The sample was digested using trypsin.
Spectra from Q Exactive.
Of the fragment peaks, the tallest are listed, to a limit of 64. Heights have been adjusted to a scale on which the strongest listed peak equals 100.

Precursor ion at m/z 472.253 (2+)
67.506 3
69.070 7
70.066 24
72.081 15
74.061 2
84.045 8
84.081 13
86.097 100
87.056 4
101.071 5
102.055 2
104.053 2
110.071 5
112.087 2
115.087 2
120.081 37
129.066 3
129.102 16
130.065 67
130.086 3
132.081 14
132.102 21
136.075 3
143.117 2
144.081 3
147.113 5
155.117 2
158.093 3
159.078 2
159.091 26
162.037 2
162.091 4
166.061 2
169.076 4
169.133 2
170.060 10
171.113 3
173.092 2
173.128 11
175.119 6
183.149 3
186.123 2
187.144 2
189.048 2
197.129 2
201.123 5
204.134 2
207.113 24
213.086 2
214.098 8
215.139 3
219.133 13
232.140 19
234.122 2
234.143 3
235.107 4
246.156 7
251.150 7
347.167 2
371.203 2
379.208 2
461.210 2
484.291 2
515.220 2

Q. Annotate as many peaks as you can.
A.
y1 132.102
y2 219.133
b2 251.150
b3 379.208
y2-H2O 201.123
Imm-Q-NH3 84.045
Imm-L/I 86.097
Imm-Q 101.071
Imm-H 110.071
Imm-F 120.081

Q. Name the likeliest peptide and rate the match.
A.
  LHQAQFSI - fairly confident

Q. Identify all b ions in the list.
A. b2 and b3.

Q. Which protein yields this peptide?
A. ABC transporter family protein (BG04_5944, A0A0B6A955), residues 564 to 571.

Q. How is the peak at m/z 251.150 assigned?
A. The identity of the m/z 251.150 peak is b2: the first 2 residues (LH), charge 1+.

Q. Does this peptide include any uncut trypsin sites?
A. No site was missed.